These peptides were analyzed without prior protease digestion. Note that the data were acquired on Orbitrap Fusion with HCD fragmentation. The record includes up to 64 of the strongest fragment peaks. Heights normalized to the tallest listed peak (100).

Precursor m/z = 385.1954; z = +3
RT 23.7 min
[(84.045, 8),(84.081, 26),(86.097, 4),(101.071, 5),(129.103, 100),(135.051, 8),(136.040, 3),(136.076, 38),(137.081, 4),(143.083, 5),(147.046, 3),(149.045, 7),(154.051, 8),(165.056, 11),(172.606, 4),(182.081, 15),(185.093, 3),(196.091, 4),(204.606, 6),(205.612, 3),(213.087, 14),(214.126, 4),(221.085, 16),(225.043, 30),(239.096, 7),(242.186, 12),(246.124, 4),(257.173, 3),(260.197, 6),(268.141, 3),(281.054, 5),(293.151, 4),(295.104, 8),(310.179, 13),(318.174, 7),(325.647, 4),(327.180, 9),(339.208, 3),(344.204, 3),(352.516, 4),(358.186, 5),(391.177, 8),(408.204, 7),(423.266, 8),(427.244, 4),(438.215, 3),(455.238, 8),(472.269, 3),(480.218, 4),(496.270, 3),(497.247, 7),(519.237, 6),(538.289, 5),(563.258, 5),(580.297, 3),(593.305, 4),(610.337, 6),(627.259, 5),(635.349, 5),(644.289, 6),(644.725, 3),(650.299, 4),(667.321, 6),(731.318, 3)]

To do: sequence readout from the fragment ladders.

The 3+ precursor ion, m/z 385.1954, has neutral mass 1152.564 Da.

y series, C-terminal residue first, counted from water plus a proton (19.018):
y1 182.081: +163.063 = Y
y2 310.179: +128.098 = K
y3 423.266: +113.087 = L/I
y4 538.289: +115.023 = D
y5 635.349: +97.060 = P
Mass difference, last y ion to MH+: 518.22 = a gap that this step does not resolve

b ions in order from the N-terminus, measured from a proton (1.007):
b 391.177: +390.170 = a gap that this step does not resolve
b 519.237: +128.060 = Q
b 731.318: +212.081 = a mass that would fit D + P
The last b ion falls 404.24 short of MH+ minus water, which corresponds to a gap that this step does not resolve

Partial sequence: (390.170 Da)QPDLKY. Leu and Ile weigh the same, so both are written L.

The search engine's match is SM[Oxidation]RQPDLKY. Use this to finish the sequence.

- SM[Oxidation]R: calculated 390.169, observed 390.170
Its calculated mass is 1152.560 Da, and the precursor gives 1152.564.

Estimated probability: 0.99
Peaks accounted for: 182.081 [y1], 310.179 [y2], 423.266 [y3], 538.289 [y4], 635.349 [y5], 318.174 [y5 2+], 391.177 [b3], 196.091 [b3 2+], 519.237 [b4], 731.318 [b6], 293.151 [y2-NH3], 327.180 [b3-CH4SO], 455.238 [b4-CH4SO], 667.321 [b6-CH4SO], 497.247 [internal-RQPD], 84.045 [immonium Q-NH3], 84.081 [immonium K-NH3], 86.097 [immonium L/I], 101.071 [immonium Q], 136.076 [immonium Y], 137.081 [immonium Y isotope]